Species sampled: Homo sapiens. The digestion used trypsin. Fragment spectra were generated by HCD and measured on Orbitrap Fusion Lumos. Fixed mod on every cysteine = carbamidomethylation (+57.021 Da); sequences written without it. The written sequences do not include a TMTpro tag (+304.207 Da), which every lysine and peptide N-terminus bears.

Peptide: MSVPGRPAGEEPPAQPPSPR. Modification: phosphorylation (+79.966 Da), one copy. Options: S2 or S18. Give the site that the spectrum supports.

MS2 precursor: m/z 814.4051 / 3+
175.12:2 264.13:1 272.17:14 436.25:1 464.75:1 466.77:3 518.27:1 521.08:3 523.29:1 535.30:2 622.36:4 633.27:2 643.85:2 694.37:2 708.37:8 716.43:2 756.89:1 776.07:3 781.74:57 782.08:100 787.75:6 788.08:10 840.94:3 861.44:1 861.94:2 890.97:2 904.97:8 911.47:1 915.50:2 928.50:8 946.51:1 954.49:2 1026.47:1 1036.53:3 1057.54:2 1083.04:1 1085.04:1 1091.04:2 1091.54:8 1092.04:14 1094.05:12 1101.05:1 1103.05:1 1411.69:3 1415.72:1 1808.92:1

The modification resides on S18; written in full, MSVPGRPAGEEPPAQPPS[Phospho]PR. Fits S18, not S2: b3 at 622.36, b11(2+) at 708.37 and b15(2+) at 904.97.

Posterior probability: 99%
Matched peaks: y1 (175.12); y2 (272.17); b1 (436.25); y9-98(2+) (464.75); b6(2+) (466.77); b2 (523.29); y5-98 (535.30); b3 (622.36); y5 (633.27); b10(2+) (643.85); b11(2+) (708.37); b12(2+) (756.89); parent-98(3+) (781.74); parent-98(3+) 13C (782.08); b14(2+) (840.94); y17-98(2+) (861.44); y17-98(2+) 13C (861.94); b15(2+) (904.97); b6-17 (915.50); y9-98 (928.50); y19-98(2+) (954.49); y9 (1026.47); b18-98(2+) (1036.53); y10-98 (1057.54); y14-98 (1411.69); b11 (1415.72); b15 (1808.92)